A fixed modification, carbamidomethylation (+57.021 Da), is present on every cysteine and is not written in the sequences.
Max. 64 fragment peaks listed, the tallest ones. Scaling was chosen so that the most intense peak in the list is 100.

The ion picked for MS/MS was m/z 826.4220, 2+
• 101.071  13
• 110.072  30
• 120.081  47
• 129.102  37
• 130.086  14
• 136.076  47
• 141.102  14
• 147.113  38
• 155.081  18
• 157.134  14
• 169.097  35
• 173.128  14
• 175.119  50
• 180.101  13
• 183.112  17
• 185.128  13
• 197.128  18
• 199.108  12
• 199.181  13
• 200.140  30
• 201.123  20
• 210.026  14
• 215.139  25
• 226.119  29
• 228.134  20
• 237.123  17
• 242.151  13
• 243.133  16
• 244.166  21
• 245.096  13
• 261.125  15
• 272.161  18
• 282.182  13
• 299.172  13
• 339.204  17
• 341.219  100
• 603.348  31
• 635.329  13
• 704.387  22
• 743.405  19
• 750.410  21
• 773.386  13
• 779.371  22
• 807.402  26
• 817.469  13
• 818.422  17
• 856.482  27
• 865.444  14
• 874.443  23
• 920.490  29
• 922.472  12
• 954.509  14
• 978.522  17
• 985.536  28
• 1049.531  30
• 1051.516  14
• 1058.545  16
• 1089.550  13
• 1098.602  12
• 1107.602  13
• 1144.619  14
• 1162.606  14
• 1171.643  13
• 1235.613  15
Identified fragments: 147.113 [y(1) +K]; 244.166 [y(2) +P]; 341.219 [y(3) +P]; 635.329 [y(5) +FM(ox)]; 807.402 [y(7) +TA]; 920.490 [y(8) +L]; 1049.531 [y(9) +E]; 1162.606 [y(10) +L]; 129.102 [y(1)-H2O]; 130.086 [y(1)-NH3]; 743.405 [y(7)-CH4SO]; 985.536 [y(9)-CH4SO]; 1144.619 [y(10)-H2O]; 237.123 [a(2)]; 226.119 [int GPA]; 282.182 [int PAL]; 339.204 [int GPAL]; 120.081 [immonium F]; 136.076 [immonium Y]
Top hit: YTGPALELTAFM(ox)PPK
Estimated probability: 0.99
Mods: oxidation on M12; Error: -2.0 ppm; Intensity explained: 41%; Bond coverage: 8 of 14; From protein: Trimethylamine-N-oxide reductase (VC_1950, Q9KQP8); Species: Vibrio cholerae

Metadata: Origin (species): Vibrio cholerae O1 biovar El Tor str. N16961. The sample: strain: N16961; material: membrane fraction; fraction: gel band 10. Proteolytic enzyme: trypsin. Measured on Orbitrap Fusion Lumos.